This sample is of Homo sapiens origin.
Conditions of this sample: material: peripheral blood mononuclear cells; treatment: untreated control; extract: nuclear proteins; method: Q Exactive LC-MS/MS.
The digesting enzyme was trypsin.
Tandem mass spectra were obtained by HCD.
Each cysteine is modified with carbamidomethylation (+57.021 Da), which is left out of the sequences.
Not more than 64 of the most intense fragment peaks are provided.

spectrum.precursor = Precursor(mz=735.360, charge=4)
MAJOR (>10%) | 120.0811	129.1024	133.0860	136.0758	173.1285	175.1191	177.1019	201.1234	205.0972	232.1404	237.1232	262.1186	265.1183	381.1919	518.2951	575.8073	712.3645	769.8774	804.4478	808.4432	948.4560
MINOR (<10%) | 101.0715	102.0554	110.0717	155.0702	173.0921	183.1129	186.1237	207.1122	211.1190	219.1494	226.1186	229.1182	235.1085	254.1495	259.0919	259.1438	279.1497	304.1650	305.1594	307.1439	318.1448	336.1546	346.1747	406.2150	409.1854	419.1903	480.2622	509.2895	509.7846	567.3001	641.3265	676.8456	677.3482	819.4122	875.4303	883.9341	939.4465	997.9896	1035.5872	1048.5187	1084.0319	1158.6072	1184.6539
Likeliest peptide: GFGFVTYATVEEVDAAMN[Deamidated]ARPHKVDGR [firm]
PTMs: deamidation on N18; Formula: C129H196N36O41S; Calculated monoisotopic mass: 2937.4079 Da; Matched intensity: 83%; Stretches of unproven order: G1-F2, V5-Y7, A19-R20, P21-D25
Fragment assignments: 175.1191 (y1) | 232.1404 (y2) | 808.4432 (y7) | 1035.5872 (y9) | 518.2951 (y9++) | 575.8073 (y10++) | 641.3265 (y11++) | 676.8456 (y12++) | 712.3645 (y13++) | 769.8774 (y14++) | 819.4122 (y15++) | 883.9341 (y16++) | 948.4560 (y17++) | 997.9896 (y18++) | 1048.5187 (y19++) | 1084.0319 (y20++) | 205.0972 (b2) | 262.1186 (b3) | 409.1854 (b4) | 509.2895 (y9-H2O++) | 509.7846 (y9-NH3++) | 567.3001 (y10-NH3++) | 939.4465 (y17-H2O++) | 177.1019 (a2) | 381.1919 (a4) | 173.0921 (int. AT) | 173.1285 (int. VT-CO) | 183.1129 (int. VT-H2O) | 201.1234 (int. VT) | 207.1122 (int. YA-CO) | 229.1182 (int. VE) | 235.1085 (int. YA) | 237.1232 (int. TY-CO) | 259.0919 (int. EE) | 265.1183 (int. TY) | 304.1650 (int. GFV) | 318.1448 (int. TYA-H2O) | 336.1546 (int. TYA) | 102.0554 (imm. E) | 110.0717 (imm. H) | 120.0811 (imm. F) | 136.0758 (imm. Y) | 677.3482 (y12++ isotope)